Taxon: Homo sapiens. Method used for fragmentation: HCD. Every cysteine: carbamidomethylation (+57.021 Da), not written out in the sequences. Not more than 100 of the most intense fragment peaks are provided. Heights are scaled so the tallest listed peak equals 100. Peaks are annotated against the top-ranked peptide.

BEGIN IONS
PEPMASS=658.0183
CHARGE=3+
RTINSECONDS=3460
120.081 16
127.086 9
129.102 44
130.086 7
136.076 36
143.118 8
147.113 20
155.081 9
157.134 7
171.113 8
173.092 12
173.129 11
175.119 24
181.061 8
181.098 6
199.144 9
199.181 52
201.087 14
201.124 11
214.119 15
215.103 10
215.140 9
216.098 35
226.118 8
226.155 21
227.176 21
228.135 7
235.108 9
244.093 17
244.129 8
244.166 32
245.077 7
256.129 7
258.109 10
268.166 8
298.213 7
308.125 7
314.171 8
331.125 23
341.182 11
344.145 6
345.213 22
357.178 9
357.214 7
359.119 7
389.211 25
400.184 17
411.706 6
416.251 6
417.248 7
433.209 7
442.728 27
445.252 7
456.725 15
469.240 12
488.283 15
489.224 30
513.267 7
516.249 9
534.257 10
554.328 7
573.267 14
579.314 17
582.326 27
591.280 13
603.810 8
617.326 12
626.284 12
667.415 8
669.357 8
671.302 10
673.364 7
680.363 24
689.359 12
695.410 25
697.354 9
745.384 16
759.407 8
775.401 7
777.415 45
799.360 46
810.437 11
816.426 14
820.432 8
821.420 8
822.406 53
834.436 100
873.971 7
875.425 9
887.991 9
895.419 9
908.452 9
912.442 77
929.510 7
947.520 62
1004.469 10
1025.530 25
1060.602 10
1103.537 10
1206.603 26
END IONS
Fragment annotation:
- 147.113: y1 +K
- 244.166: y2 +P
- 345.213: y3 +T
- 416.251: y4 +A
- 579.314: y5 +Y
- 680.363: y6 +T
- 777.415: y7 +P
- 389.211: y7^2+
- 834.436: y8 +G
- 947.520: y9 +L
- 1060.602: y10 +L
- 216.098: b2 +SQ
- 331.125: b3 +D
- 671.302: b6 +PKD
- 799.360: b7 +Q
- 400.184: b7^2+
- 912.442: b8 +L
- 456.725: b8^2+
- 1025.530: b9 +L
- 513.267: b9^2+
- 129.102: y1-H2O
- 130.086: y1-NH3
- 226.155: y2-H2O
- 759.407: y7-H2O
- 816.426: y8-H2O
- 929.510: y9-H2O
- 895.419: b8-NH3
- 127.086: int. GP-CO
- 143.118: int. LG-CO
- 155.081: int. GP
- 171.113: int. LG
- 173.092: int. AT
- 199.181: int. LL-CO
- 227.176: int. LL
- 235.108: int. YA
- 244.093: int. QD
- 244.129: int. KD
- 256.129: int. GPT
- 268.166: int. LGP
- 341.182: int. DPK
- 357.178: int. DQL
- 433.209: int. PTYA
- 469.240: int. QDPK
- 534.257: int. PTYAT
- 582.326: int. PKDQL
- 695.410: int. PKDQLL
- 136.076: Y immonium
Putative peptide: SQDPKDQLLLGPTYATPK
Certainty: very high, 99%
Formula: C88H142N22O29
Precursor mass error: +0.9 ppm
Taxon: Homo sapiens
Neutral mass: 1971.033 Da
Order taken from the database: S1-Q2, P4-D6